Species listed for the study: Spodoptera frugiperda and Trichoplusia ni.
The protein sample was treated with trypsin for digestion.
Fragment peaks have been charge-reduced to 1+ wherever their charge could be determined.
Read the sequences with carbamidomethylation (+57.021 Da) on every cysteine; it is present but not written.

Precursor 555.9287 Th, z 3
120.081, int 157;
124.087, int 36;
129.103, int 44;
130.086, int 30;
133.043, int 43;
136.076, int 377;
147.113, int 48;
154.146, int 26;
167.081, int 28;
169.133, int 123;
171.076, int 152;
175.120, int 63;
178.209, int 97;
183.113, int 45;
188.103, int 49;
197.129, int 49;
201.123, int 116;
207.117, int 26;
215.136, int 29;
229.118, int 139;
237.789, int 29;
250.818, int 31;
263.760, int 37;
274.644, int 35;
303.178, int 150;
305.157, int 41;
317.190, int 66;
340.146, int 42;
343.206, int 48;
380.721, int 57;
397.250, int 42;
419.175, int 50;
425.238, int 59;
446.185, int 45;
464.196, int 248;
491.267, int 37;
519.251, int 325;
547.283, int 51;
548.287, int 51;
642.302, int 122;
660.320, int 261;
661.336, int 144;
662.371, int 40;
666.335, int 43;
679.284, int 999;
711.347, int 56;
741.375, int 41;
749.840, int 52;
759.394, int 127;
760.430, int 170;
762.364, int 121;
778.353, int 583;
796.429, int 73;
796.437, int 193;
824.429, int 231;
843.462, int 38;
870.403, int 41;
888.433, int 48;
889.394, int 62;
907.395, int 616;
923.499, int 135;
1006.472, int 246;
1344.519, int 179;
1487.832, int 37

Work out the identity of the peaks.
120.081: immonium F | 133.043: immonium C(cam) | 169.133: internal-PV-28 | 175.120: y1 | 197.129: internal-PV | 201.123: internal-VE-28 | 229.118: internal-VE | 303.178: y2 | 340.146: y5^2+ | 425.238: internal-PVVE | 446.185: b4-18 | 464.196: b4 | 519.251: y4 | 642.302: b6-18 | 660.320: b6 | 679.284: y5 | 741.375: b7-18 | 759.394: b7 | 778.353: y6 | 888.433: b8 | 889.394: y7-18 | 907.395: y7 | 1006.472: y8

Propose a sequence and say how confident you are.
QMGFPVVEVCSEQR
Certainty: 0.99

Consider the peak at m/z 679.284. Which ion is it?
mz=679.284; ion=y5; description=the last 5 residues (CSEQR), charge 1+